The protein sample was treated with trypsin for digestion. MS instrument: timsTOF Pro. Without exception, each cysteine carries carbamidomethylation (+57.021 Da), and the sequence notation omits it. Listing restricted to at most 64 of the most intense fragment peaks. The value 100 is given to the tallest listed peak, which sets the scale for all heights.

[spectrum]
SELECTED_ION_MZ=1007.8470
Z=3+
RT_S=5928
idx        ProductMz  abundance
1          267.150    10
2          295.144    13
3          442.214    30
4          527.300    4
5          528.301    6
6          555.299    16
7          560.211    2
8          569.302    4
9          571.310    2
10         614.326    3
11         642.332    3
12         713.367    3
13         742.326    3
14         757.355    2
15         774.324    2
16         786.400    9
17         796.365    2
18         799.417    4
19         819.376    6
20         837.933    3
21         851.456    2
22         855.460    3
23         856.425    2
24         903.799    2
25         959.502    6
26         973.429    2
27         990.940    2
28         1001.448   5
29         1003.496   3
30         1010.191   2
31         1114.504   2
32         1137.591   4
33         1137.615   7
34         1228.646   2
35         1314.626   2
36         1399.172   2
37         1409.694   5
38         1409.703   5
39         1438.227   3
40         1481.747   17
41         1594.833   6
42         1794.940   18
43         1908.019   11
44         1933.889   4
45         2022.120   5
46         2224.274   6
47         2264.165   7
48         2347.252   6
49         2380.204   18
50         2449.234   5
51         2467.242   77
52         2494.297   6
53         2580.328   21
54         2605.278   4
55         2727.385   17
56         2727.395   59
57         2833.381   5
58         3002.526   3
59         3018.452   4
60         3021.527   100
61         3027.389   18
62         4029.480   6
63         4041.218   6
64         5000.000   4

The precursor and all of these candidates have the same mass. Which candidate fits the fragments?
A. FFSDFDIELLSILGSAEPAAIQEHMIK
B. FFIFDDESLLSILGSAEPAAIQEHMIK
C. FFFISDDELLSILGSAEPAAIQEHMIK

C, that is, FFFISDDELLSILGSAEPAAIQEHMIK.

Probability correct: 0.99
Assigned peaks:
528.301 y4
1137.615 y10
569.302 y10++
1481.747 y14
1594.833 y15
1794.940 y17
1908.019 y18
2380.204 y22
2467.242 y23
2580.328 y24
2727.395 y25
295.144 b2
442.214 b3
555.299 b4
642.332 b5
757.355 b6
1114.504 b9
1314.626 b11
1438.227 b26++
2449.234 y23-H2O
1409.703 b12-H2O
267.150 a2
527.300 a4
3021.527 precursor